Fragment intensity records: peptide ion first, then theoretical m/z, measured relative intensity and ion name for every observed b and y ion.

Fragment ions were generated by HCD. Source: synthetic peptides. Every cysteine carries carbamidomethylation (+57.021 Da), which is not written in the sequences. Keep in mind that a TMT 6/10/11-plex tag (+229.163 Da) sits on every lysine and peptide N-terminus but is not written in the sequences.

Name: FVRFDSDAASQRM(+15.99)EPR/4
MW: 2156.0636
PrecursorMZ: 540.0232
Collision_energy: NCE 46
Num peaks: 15
175.12 37 y1
272.17 100 y2
316.71 10 b3^2+
377.24 19 b1
401.21 3 y3
447.76 25 b5^2+
476.31 10 b2
491.27 3 b6^2+
537.28 4 b12^3+
548.78 46 b7^2+
584.30 11 b8^2+
619.82 7 b9^2+
663.34 3 b10^2+
727.37 4 b11^2+
1096.56 1 b7

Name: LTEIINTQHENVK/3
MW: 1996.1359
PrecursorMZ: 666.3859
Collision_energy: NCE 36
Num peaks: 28
343.25 14 b1
376.28 60 y1
428.25 50 y5^2+
444.30 8 b2
475.34 29 y2
492.28 2 y6^2+
542.80 4 y7^2+
573.34 68 b3
589.39 79 y3
599.82 5 y8^2+
640.36 13 b9^2+
656.36 3 y9^2+
686.43 100 b4
704.89 15 b10^2+
712.91 2 y10^2+
718.43 79 y4
761.91 10 b11^2+
799.51 56 b5
811.44 4 b12^2+
827.95 3 y12^2+
855.49 43 y5
913.56 32 b6
983.55 5 y6
1014.60 16 b7
1084.59 4 y7
1142.66 18 b8
1198.64 4 y8
1311.72 2 y9

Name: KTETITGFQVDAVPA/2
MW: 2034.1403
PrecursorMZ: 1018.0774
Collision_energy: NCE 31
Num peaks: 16
187.11 35 y2
286.18 3 y3
587.43 2 b1
595.36 9 b7^2+
668.90 19 b8^2+
732.93 63 b9^2+
782.46 22 b10^2+
817.52 2 b3
839.97 100 b11^2+
875.49 59 b12^2+
918.57 1 b4
925.03 11 b13^2+
1031.65 3 b5
1132.70 2 b6
1189.72 1 b7
1336.79 3 b8

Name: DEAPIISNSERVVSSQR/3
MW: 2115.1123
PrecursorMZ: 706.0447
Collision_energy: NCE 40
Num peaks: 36
175.12 54 y1
303.18 6 y2
345.20 26 b1
390.21 5 y3
416.24 15 y7^2+
474.24 44 b2
477.24 16 y4
480.76 2 y8^2+
524.28 4 y9^2+
545.28 100 b3
576.31 20 y5
581.30 3 y10^2+
624.82 4 y11^2+
642.33 21 b4
675.38 21 y6
681.36 4 y12^2+
721.38 12 b11^2+
737.90 2 y13^2+
755.41 69 b5
770.91 4 b12^2+
786.43 22 y14^2+
820.45 4 b13^2+
821.95 22 y15^2+
831.48 3 y7
863.96 4 b14^2+
868.50 18 b6
886.47 28 y16^2+
907.48 4 b15^2+
955.53 5 b7
960.52 1 y8
971.51 14 b16^2+
1047.55 2 y9
1069.57 3 b8
1248.63 2 y11
1285.65 3 b10
1571.85 1 y14

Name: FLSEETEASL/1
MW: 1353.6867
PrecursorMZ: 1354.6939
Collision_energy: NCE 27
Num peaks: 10
377.24 22 b1
490.32 32 b2
577.35 19 b3
706.40 36 b4
835.44 57 b5
936.49 41 b6
978.46 2 y9
1065.53 89 b7
1136.57 100 b8
1223.60 60 b9

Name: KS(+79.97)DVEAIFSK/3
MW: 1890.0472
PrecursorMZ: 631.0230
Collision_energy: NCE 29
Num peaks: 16
294.22 5 b1^2+
376.28 31 y1
377.72 24 b2^2+
435.23 100 b3^2+
463.31 36 y2
484.76 50 b4^2+
549.29 95 b5^2+
584.80 77 b6^2+
610.38 90 y3
641.35 79 b7^2+
714.88 26 b8^2+
723.46 23 y4
794.50 35 y5
923.54 27 y6
1022.61 26 y7
1137.64 8 y8

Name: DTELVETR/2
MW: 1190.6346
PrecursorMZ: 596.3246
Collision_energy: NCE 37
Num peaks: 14
175.12 50 y1
276.17 100 y2
345.20 21 b1
405.21 3 y3
446.24 8 b2
504.28 4 y4
575.29 70 b3
617.36 15 y5
688.37 93 b4
746.40 6 y6
787.44 50 b5
847.45 39 y7
916.48 46 b6
1017.53 15 b7

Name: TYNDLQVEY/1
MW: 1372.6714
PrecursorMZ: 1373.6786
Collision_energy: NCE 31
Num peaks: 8
331.22 11 b1
494.28 13 b2
608.32 12 b3
723.35 100 b4
836.44 39 b5
964.49 89 b6
1063.56 37 b7
1192.60 27 b8

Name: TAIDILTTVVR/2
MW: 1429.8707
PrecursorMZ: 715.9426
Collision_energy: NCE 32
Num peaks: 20
175.12 42 y1
274.19 4 y2
331.22 26 b1
373.26 4 y3
402.26 26 b2
474.30 4 y4
515.34 22 b3
575.35 7 y5
630.37 100 b4
688.44 13 y6
743.45 42 b5
801.52 88 y7
856.53 25 b6
916.55 32 y8
957.58 12 b7
1029.63 22 y9
1058.63 10 b8
1100.67 38 y10
1157.70 8 b9
1256.77 19 b10